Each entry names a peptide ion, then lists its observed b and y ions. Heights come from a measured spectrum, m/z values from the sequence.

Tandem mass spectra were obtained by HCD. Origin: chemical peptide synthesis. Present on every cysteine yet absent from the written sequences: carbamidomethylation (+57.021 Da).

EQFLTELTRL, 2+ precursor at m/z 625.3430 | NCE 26
(132.102) 8 y_1
(258.108) 31 b_2
(288.203) 10 y_2
(389.251) 13 y_3
(405.177) 15 b_3
(496.792) 8 y_8^2+
(502.335) 18 y_4
(631.377) 33 y_5
(732.425) 100 y_6
(845.509) 47 y_7
(992.578) 67 y_8

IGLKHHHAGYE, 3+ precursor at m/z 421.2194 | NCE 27
(148.060) 68 y_1
(171.113) 9 b_2
(311.124) 8 y_2
(447.756) 17 b_8^2+
(476.267) 67 b_9^2+
(489.731) 8 y_8^2+
(546.273) 14 y_9^2+
(557.799) 88 b_10^2+
(574.783) 100 y_10^2+
(576.241) 11 y_5
(713.300) 10 y_6
(850.359) 9 y_7

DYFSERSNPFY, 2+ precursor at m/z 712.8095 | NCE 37
(182.081) 16 y_1
(279.098) 30 b_2
(329.150) 12 y_2
(426.202) 12 y_3
(443.190) 1 b_7^2+
(513.198) 2 b_4
(548.738) 1 b_9^2+
(783.378) 5 y_6
(798.342) 6 b_6
(885.374) 8 b_7
(912.421) 5 y_7
(999.417) 100 b_8
(1146.521) 17 y_9
(1243.538) 2 b_10

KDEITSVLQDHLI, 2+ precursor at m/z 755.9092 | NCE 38
(132.102) 15 y_1
(244.129) 100 b_2
(245.186) 26 y_2
(373.172) 67 b_3
(382.245) 89 y_3
(486.256) 37 b_4
(497.272) 46 y_4
(587.304) 22 b_5
(625.330) 41 y_5
(633.820) 24 b_11^2+
(674.336) 22 b_6
(738.414) 48 y_6
(773.404) 70 b_7
(837.483) 11 y_7
(886.488) 41 b_8
(924.515) 28 y_8
(1014.547) 9 b_9
(1025.563) 39 y_9
(1129.573) 63 b_10
(1382.716) 7 y_12

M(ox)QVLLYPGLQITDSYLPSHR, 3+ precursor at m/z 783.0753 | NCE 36
(175.119) 38 y_1
(276.101) 67 b_2
(312.178) 17 y_2
(375.170) 79 b_3
(430.225) 17 y_7^2+
(488.254) 29 b_4
(496.263) 100 y_4
(601.338) 25 b_5
(609.347) 25 y_5
(764.401) 23 b_6
(772.410) 13 y_6
(792.412) 11 y_14^2+
(859.442) 68 y_7
(873.944) 12 y_15^2+
(918.475) 16 b_8
(974.469) 53 y_8
(1075.517) 95 y_9
(1159.618) 10 b_10
(1188.601) 58 y_10
(1316.659) 17 y_11
(1486.765) 9 y_13
(1583.818) 16 y_14

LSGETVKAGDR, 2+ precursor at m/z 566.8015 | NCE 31
(175.119) 29 y_1
(201.123) 12 b_2
(258.145) 2 b_3
(347.167) 8 y_3
(373.711) 8 y_7^2+
(387.187) 7 b_4
(418.204) 19 y_4
(438.233) 5 y_8^2+
(466.743) 42 y_9^2+
(510.259) 100 y_10^2+
(546.299) 23 y_5
(645.368) 16 y_6
(746.416) 22 y_7
(875.458) 3 y_8
(932.480) 21 y_9
(958.484) 9 b_10
(1019.512) 17 y_10

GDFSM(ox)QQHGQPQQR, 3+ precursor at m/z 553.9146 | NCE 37
(173.056) 13 b_2
(175.119) 13 y_1
(264.648) 8 y_4^2+
(303.178) 8 y_2
(320.124) 3 b_3
(407.156) 2 b_4
(425.718) 19 y_7^2+
(431.236) 5 y_3
(489.747) 2 y_8^2+
(528.289) 100 y_4
(553.776) 5 y_9^2+
(627.294) 14 y_10^2+
(656.347) 11 y_5
(670.810) 28 y_11^2+
(713.369) 62 y_6
(744.344) 4 y_12^2+
(850.428) 37 y_7
(978.486) 9 y_8
(1106.545) 4 y_9

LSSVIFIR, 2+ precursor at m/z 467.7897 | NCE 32
(175.119) 13 y_1
(201.123) 18 b_2
(274.681) 3 y_4^2+
(288.155) 4 b_3
(288.203) 5 y_2
(387.224) 3 b_4
(435.271) 31 y_3
(548.355) 100 y_4
(647.424) 15 y_5
(734.456) 60 y_6
(821.488) 48 y_7

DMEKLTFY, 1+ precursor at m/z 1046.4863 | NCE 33
(182.081) 1 y_1
(247.075) 45 b_2
(329.150) 9 y_2
(376.117) 53 b_3
(430.197) 2 y_3
(504.212) 27 b_4
(617.296) 100 b_5
(671.376) 17 y_5
(718.344) 43 b_6
(800.419) 3 y_6
(865.412) 15 b_7
(931.459) 2 y_7

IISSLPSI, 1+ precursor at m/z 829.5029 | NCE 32
(219.134) 14 y_2
(227.175) 44 b_2
(314.207) 13 b_3
(316.187) 100 y_3
(401.239) 34 b_4
(429.271) 9 y_4
(514.324) 8 b_5

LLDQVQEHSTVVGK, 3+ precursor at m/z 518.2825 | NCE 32
(147.113) 12 y_1
(204.134) 57 y_2
(227.175) 30 b_2
(303.203) 28 y_3
(342.202) 5 b_3
(364.208) 3 y_7^2+
(402.271) 5 y_4
(428.730) 2 y_8^2+
(470.261) 1 b_4
(492.759) 6 y_9^2+
(503.319) 5 y_5
(542.293) 27 y_10^2+
(590.351) 13 y_6
(606.323) 18 y_11^2+
(663.836) 100 y_12^2+
(720.378) 35 y_13^2+
(727.410) 15 y_7
(856.452) 13 y_8
(984.511) 16 y_9
(1083.579) 9 y_10

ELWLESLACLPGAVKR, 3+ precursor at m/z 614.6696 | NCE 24
(175.119) 1 y_1
(243.134) 16 b_2
(314.200) 8 y_6^2+
(370.742) 2 y_7^2+
(429.213) 14 b_3
(450.758) 5 y_8^2+
(486.276) 15 y_9^2+
(542.297) 3 b_4
(542.818) 11 y_10^2+
(586.334) 62 y_11^2+
(627.394) 19 y_6
(650.856) 100 y_12^2+
(671.340) 2 b_5
(707.398) 70 y_13^2+
(740.478) 2 y_7
(800.437) 54 y_14^2+
(900.508) 3 y_8
(971.545) 2 y_9

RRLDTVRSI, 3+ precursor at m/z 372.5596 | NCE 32
(132.102) 7 y_1
(157.108) 12 b_2^2+
(213.650) 3 b_3^2+
(219.134) 6 y_2
(271.164) 100 b_4^2+
(313.210) 3 b_2
(321.688) 12 b_5^2+
(371.222) 10 b_6^2+
(375.235) 21 y_3
(426.294) 2 b_3
(449.272) 2 b_7^2+
(474.303) 19 y_4
(480.285) 3 y_8^2+
(492.789) 2 b_8^2+
(541.320) 3 b_4
(575.351) 36 y_5
(690.378) 9 y_6
(803.462) 3 y_7